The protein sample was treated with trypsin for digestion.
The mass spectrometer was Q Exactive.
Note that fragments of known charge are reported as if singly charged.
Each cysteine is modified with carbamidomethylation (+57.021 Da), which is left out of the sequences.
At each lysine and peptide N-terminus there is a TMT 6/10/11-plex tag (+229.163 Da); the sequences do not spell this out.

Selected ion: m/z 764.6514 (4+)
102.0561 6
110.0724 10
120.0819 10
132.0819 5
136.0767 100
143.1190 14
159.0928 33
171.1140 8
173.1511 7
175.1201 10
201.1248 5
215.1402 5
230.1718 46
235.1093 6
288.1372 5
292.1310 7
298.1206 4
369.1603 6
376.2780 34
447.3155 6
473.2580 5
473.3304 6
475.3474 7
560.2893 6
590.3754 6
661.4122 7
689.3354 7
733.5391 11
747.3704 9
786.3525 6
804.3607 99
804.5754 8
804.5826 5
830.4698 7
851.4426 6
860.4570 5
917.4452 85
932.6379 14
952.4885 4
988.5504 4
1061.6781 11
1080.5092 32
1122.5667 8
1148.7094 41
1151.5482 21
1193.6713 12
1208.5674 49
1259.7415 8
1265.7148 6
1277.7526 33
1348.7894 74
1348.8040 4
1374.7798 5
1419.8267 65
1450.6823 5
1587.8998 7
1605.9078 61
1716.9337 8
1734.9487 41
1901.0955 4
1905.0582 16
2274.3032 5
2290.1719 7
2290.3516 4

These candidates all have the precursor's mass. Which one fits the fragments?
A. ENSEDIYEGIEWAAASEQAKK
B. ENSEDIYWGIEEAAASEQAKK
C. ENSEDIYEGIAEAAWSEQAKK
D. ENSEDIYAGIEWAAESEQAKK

Result: D, ENSEDIYAGIEWAAESEQAKK. Tally of matched b and y ions: 13 for A, 13 for B, 15 for C and 21 for D.

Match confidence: confident
Peak identities:
- 102.0561: E immonium
- 136.0767: Y immonium
- 143.1190: int(GI-CO)
- 159.0928: W immonium
- 171.1140: int(GI)
- 230.1718: intact tag
- 235.1093: int(YA)
- 292.1310: int(YAG)
- 376.2780: y1
- 473.2580: b2
- 560.2893: b3
- 689.3354: b4
- 733.5391: y2
- 786.3525: b5-H2O
- 804.3607: b5
- 804.5754: y3
- 917.4452: b6
- 932.6379: y4
- 988.5504: y14++
- 1061.6781: y5
- 1080.5092: b7
- 1148.7094: y6
- 1151.5482: b8
- 1208.5674: b9
- 1259.7415: y7-H2O
- 1277.7526: y7
- 1348.7894: y8
- 1419.8267: y9
- 1587.8998: y10-H2O
- 1605.9078: y10
- 1716.9337: y11-H2O
- 1734.9487: y11
- 1905.0582: y13